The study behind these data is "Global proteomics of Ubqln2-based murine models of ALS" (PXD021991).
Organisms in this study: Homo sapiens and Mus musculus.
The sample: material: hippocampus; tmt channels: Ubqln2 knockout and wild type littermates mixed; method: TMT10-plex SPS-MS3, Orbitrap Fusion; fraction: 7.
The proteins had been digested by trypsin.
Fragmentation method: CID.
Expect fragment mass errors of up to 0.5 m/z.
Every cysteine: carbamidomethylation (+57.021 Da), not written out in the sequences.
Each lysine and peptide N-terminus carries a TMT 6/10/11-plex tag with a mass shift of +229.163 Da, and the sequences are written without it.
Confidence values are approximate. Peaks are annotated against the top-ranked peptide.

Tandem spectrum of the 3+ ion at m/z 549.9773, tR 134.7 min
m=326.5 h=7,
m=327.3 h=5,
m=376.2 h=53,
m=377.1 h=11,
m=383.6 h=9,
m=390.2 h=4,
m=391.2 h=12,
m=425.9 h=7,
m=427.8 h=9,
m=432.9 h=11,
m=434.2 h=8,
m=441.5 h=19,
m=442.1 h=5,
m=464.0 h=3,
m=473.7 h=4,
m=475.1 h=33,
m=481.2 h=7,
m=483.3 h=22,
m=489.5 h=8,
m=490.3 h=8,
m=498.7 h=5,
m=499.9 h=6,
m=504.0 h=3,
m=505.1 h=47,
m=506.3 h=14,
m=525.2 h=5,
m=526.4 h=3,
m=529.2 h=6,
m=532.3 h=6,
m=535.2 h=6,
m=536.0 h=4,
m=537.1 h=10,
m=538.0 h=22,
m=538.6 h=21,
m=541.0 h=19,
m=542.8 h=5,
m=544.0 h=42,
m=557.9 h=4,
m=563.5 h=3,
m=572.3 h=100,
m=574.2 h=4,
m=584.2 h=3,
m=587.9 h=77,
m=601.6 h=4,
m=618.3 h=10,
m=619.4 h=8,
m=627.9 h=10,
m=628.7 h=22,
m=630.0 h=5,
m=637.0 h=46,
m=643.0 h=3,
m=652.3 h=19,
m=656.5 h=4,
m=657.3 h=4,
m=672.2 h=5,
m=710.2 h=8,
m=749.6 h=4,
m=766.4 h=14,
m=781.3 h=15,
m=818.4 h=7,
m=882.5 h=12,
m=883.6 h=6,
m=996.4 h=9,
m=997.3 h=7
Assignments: 376.2 [y1], 505.1 [y2], 652.3 [y3], 766.4 [y4], 383.6 [y4²⁺], 434.2 [y5²⁺], 490.3 [b2], 618.3 [b3], 781.3 [b4], 391.2 [b4²⁺], 882.5 [b5], 441.5 [b5²⁺], 996.4 [b6], 498.7 [b6²⁺], 572.3 [b7²⁺], 637.0 [b8²⁺], 432.9 [b5-H2O²⁺], 627.9 [b8-H2O²⁺], 544.0 [prec-H2O³⁺], 377.1 [y1+i], 506.3 [y2+i], 883.6 [b5+i], 997.3 [b6+i]
ID: IFQYTNFEK, probability 99%
Modifications: only the fixed ones
Chemical formula: C73[13C]8H120N14[15N]2O20
Calculated mass: 1646.9074 Da
Precursor error: +1.6 ppm
Share of listed intensity explained: 55%
Order not fixed by the main ion series: I1-F2